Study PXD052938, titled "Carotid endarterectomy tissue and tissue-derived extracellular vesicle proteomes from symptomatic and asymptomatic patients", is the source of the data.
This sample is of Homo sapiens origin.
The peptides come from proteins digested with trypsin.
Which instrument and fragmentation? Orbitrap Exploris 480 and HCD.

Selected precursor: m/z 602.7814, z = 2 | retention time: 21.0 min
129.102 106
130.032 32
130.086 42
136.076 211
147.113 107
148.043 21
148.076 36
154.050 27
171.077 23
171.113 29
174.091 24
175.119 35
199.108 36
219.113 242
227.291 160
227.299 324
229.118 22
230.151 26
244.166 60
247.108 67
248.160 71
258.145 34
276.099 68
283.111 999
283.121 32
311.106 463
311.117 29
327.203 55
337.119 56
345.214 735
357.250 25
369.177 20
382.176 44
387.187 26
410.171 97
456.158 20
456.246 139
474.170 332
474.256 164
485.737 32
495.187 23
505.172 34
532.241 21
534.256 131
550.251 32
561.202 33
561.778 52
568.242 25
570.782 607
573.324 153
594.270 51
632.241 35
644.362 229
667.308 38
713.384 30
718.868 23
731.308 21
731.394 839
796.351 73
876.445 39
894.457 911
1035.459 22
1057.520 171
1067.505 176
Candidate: M[Oxidation]YYSAVEPTK, probability 99%
Mods: oxidation on M1
Formula: C54H81N11O18S
Calculated monoisotopic mass: 1203.5482 Da
Precursor mass error: +0.1 ppm
Matched intensity: 80%
Backbone bonds with an ion: 9 of 9
From protein: Ceruloplasmin (CP, P00450)
Location: 538-547
Observed mass: 1203.548 Da
Annotated peaks:
129.102 106 y1-H2O
130.032 32 unknown
130.086 42 y1-NH3
136.076 211 imm Y
147.113 107 y1
148.043 21 unknown
148.076 36 unknown
154.050 27 unknown
171.077 23 unknown
171.113 29 internal AV
174.091 24 unknown
175.119 35 unknown
199.108 36 internal PT
219.113 242 unknown
227.291 160 unknown
227.299 324 unknown
229.118 22 internal VE
230.151 26 y2-H2O
244.166 60 unknown
247.108 67 b2-CH4SO
248.160 71 y2
258.145 34 internal SAV
276.099 68 unknown
283.111 999 a2
283.121 32 unknown
311.106 463 b2
311.117 29 unknown
327.203 55 y3-H2O
337.119 56 unknown
345.214 735 y3
357.250 25 unknown
369.177 20 unknown
382.176 44 unknown
387.187 26 internal SAVE
410.171 97 b3-CH4SO
456.158 20 b3-H2O
456.246 139 y4-H2O
474.170 332 b3
474.256 164 y4
485.737 32 unknown
495.187 23 unknown
505.172 34 unknown
532.241 21 unknown
534.256 131 unknown
550.251 32 unknown
561.202 33 b4
561.778 52 unknown
568.242 25 b5-CH4SO
570.782 607 precursor-CH4SO++
573.324 153 y5
594.270 51 precursor-NH3++
632.241 35 b5
644.362 229 y6
667.308 38 b6-CH4SO
713.384 30 y7-H2O
718.868 23 unknown
731.308 21 b6
731.394 839 y7
796.351 73 b7-CH4SO
876.445 39 y8-H2O
894.457 911 y8
1035.459 22 unknown
1057.520 171 y9
1067.505 176 unknown